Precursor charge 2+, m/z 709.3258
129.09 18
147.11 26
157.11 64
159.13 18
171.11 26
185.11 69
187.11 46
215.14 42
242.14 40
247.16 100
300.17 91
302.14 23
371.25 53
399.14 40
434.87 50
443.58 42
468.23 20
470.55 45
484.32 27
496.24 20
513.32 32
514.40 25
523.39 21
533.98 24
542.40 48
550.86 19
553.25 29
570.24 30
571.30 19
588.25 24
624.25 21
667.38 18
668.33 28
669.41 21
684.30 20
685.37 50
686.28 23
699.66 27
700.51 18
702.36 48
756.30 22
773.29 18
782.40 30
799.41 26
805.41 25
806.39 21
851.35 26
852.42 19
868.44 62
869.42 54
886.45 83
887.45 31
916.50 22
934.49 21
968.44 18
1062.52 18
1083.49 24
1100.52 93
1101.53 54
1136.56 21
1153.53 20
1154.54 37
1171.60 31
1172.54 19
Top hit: LADVNGDNSVDAID - 99%
PTMs: none
Monoisotopic mass: 1416.6369 Da
Mass error: +0.1 ppm
Explained intensity: 53%
Backbone bonds with an ion: 10 of 13
Neutral mass: 1416.637 Da
What each peak is: {"157.11": "a2", "185.11": "b2", "247.16": "y2", "300.17": "b3", "371.25": "a4", "399.14": "b4", "496.24": "b5-NH3", "513.32": "b5", "553.25": "b6-NH3", "570.24": "b6", "667.38": "b7-H2O", "668.33": "b7-NH3", "685.37": "b7", "686.28": "b7+i", "782.40": "b8-NH3", "799.41": "b8", "868.44": "b9-H2O", "886.45": "b9", "887.45": "b9+i", "968.44": "b10-NH3", "1083.49": "b11-NH3", "1100.52": "b11", "1101.53": "b11+i", "1153.53": "b12-H2O", "1154.54": "b12-NH3", "1171.60": "b12", "1172.54": "b12+i"}

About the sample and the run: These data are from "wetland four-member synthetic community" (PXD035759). A four-species synthetic wetland community (cellulolytic fermenter, sulfate reducer, hydrogenotrophic and acetoclastic methanogens) was grown on cellulose for 7 days, with or without daily sulfate addition, to study cross-feeding and the response to sulfate intrusion. Recorded for this sample: organism: Ruminiclostridium cellulolyticum + Desulfovibrio vulgaris + Methanospirillum hungatei + Methanosaeta concilii; strain: H10 + Hildenborough + JF-1 + GP6; material: cells (quad-culture cell pellet); medium: modified VM medium with 10 g/L cellulose. Digest: trypsin. Mass spectrometer: LTQ Orbitrap Elite. Fragmentation method: HCD. Low-resolution MS/MS; allow 0.5 m/z on fragment masses.